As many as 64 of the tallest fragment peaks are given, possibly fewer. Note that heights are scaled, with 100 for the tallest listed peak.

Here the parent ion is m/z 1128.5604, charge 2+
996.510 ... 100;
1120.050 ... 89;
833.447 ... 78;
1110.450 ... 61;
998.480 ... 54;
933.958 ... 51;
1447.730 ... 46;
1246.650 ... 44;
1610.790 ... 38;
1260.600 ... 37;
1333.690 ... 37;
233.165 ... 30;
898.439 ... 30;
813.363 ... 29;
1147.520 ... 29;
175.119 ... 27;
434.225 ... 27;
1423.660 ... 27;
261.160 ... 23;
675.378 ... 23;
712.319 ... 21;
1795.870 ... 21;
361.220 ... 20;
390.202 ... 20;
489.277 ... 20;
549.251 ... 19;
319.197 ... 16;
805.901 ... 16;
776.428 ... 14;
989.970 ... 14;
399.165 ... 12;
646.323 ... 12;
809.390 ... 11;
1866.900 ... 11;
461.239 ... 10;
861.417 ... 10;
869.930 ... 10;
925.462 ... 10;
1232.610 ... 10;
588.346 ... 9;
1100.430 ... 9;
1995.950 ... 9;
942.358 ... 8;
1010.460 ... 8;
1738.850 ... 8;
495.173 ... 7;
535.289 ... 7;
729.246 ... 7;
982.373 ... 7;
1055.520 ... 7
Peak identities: 996.510 y(9) | 1120.050 precursor-NH3++ | 833.447 y(8) | 998.480 y(18)++ | 933.958 y(17)++ | 1447.730 y(13) | 1246.650 y(11) | 1610.790 y(14) | 1260.600 b(11) | 1333.690 y(12) | 233.165 a(2) | 898.439 y(16)++ | 1147.520 b(10) | 175.119 y(1) | 1423.660 b(12) | 261.160 b(2) | 675.378 y(6) | 1795.870 y(16) | 361.220 y(3) | 390.202 b(3) | 489.277 y(4) | 805.901 y(14)++ | 776.428 y(7) | 989.970 y(18)-NH3++ | 646.323 b(6) | 809.390 b(7) | 1866.900 y(17) | 461.239 b(4) | 861.417 y(15)-NH3++ | 869.930 y(15)++ | 1232.610 a(11) | 588.346 y(5) | 1995.950 y(18) | 1010.460 b(9) | 1738.850 y(15)
Possible identities:
1. FIEAGQYNSHLYGTSVQSVR	almost certain, 99%
Mods: none
Formula: C100H150N28O32
Precursor error: +4.1 ppm
Bonds covered: 17 of 19
From protein: Disks large homolog 4 (Dlg4, Q62108)
Position in protein: 598-617

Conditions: Sample origin: Mus musculus. Recorded for this sample: material: brain. The protease used was trypsin. For these measurements the instrument was Q Exactive.